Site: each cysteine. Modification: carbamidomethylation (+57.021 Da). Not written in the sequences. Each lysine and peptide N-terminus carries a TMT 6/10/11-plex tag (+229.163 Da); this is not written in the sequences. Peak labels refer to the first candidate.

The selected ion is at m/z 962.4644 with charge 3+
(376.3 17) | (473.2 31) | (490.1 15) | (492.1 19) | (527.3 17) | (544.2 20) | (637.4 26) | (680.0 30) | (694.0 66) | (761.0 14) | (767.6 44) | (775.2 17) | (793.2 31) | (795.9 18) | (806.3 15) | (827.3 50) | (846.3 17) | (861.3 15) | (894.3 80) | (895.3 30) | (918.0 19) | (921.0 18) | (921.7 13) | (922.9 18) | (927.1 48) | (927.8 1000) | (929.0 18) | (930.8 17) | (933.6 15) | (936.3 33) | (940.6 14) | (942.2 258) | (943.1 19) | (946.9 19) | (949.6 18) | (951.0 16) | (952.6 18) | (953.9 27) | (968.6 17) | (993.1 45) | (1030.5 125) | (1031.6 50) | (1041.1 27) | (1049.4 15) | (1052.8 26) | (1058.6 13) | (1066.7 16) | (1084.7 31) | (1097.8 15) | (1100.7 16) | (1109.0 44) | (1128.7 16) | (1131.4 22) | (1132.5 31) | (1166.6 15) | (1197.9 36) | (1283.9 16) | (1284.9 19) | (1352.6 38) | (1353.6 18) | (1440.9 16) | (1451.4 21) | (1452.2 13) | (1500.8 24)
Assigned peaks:
1352.6  y12
1030.5  y18++
1197.9  y21++
827.3  b5
637.4  b9++
694.0  b10++
767.6  b11++
1353.6  y12 iso1
First choice: FDTPHPEGYLFGENMDLNFLGSR (0.90)
Molecular formula: C128[13C]4H190N31[15N]O39S
Error: +0.7 ppm
Share of listed intensity explained: 14%
Bond coverage: 5 of 22
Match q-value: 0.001
Organism: Mus musculus
Measured neutral mass: 2884.371 Da
Residues whose order the peaks leave open: F1-D2, T3-H5, P6-Y9, G12-R23

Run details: The sample analysed here came from Mus musculus. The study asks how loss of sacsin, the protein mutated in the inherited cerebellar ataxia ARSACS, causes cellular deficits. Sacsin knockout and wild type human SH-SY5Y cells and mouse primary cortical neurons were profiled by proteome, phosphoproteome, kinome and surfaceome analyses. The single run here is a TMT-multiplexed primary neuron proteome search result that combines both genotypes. Protein digestion was performed with trypsin. Ions fragmented via CID. Low-resolution MS/MS; allow 0.5 m/z on fragment masses.